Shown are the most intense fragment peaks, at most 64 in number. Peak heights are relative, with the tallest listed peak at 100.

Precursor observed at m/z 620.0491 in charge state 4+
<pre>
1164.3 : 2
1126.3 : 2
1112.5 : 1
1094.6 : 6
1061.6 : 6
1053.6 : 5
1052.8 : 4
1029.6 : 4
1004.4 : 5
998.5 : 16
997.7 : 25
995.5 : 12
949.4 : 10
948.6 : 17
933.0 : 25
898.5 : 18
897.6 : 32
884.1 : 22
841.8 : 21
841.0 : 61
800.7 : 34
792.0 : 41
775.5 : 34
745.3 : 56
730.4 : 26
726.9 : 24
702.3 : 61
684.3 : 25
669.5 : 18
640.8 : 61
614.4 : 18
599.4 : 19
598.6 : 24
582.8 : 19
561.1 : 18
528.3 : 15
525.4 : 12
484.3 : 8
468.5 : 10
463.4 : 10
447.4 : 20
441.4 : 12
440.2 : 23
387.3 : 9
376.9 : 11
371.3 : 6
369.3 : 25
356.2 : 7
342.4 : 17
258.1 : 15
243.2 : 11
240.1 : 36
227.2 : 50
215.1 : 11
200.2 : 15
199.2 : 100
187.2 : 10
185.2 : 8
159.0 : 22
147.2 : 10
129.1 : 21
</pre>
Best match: LLEQEALMEQQDAKS[Phospho]PSHKSK
P(correct): 60%
Alternatives: LLEQEALMEQQDAKSPSHKS[Phospho]K, probability 15%; LLEQEALMEQQDAKSPS[Phospho]HKSK, probability 10%
Same sequence; the site is what is uncertain.
From protein: Formin-like protein 2 (Fmnl2, A2APV2)
Residues: 1001-1021
Taxon: Mus musculus
Fragment ions for the leading candidate:
mz,ion
129.1,y1-H2O
147.2,y1
199.2,a2
227.2,b2
342.4,y6++
356.2,b3
376.9,y7-H3PO4++
484.3,b4
525.4,y9++
561.1,y14+++
582.8,y10++
684.3,b6
745.3,b20-H3PO4+++ or y19-H2O+++
775.5,y13++
792.0,y14-H3PO4++
841.0,y14++
884.1,y16-H3PO4++
897.6,y15++ or b16-H3PO4++
933.0,y16++
948.6,y17-H3PO4++
997.7,y17++
1029.6,a9
1061.6,y18++
1126.3,y19++
1164.3,y10

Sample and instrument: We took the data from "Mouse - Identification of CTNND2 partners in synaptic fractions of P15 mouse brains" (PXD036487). Sample source (organism): Mus musculus. Conditions of this sample: strain: Swiss; material: brain synaptic membrane fraction; time: postnatal day 15. The protease used was trypsin. Data were collected with HCD fragmentation on Orbitrap Fusion. Fragment masses are of low resolution, good to about 0.5 m/z.